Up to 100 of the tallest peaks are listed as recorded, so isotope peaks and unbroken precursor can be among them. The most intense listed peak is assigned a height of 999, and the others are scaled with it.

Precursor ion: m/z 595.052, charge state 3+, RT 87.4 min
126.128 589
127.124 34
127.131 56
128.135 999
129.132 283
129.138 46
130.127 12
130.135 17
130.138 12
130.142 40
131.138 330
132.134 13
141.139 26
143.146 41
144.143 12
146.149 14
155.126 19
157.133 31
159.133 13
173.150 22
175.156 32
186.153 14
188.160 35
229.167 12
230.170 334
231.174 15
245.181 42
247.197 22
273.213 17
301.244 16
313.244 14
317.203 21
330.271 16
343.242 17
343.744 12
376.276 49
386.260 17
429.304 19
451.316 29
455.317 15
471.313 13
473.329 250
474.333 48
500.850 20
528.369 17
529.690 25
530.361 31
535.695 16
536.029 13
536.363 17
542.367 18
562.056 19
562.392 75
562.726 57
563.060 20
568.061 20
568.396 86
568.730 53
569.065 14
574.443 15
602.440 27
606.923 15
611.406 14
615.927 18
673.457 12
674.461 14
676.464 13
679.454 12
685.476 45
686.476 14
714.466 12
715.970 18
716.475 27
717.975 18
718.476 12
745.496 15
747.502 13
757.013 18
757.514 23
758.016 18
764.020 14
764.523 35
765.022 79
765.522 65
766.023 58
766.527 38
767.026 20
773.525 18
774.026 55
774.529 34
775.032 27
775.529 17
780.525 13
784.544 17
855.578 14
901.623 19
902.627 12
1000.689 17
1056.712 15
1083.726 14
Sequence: (tmt)-TPAAAAAVPAK(tmt)K(tmt)
Confidence in the match: good, 90%
Mods: a TMT 6/10/11-plex tag on the N-terminus, a TMT 6/10/11-plex tag on K11 and a TMT 6/10/11-plex tag on K12
Theoretical neutral mass: 1782.1336 Da
Share of listed intensity explained: 57%
Backbone bonds with an ion: 4 of 11
Annotation:
| m/z | ion |
|---|---|
| 126.128 | tag reporter |
| 127.124 | tag reporter |
| 127.131 | tag reporter |
| 128.135 | tag reporter |
| 129.132 | tag reporter |
| 129.138 | tag reporter |
| 130.135 | tag reporter |
| 130.138 | tag reporter |
| 130.142 | tag reporter |
| 131.138 | tag reporter |
| 230.170 | intact tag |
| 231.174 | intact tag iso1 |
| 376.276 | y1 |
| 451.316 | y4^2 |
| 471.313 | a3 |
| 500.850 | y5^2 |
| 536.363 | y6^2 |
| 901.623 | y4 |
| 902.627 | y4 iso1 |
| 1000.689 | y5 |

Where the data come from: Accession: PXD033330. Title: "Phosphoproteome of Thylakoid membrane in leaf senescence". Species of origin: Arabidopsis thaliana. Proteolysis: trypsin. Mass spectrometer used: Q Exactive.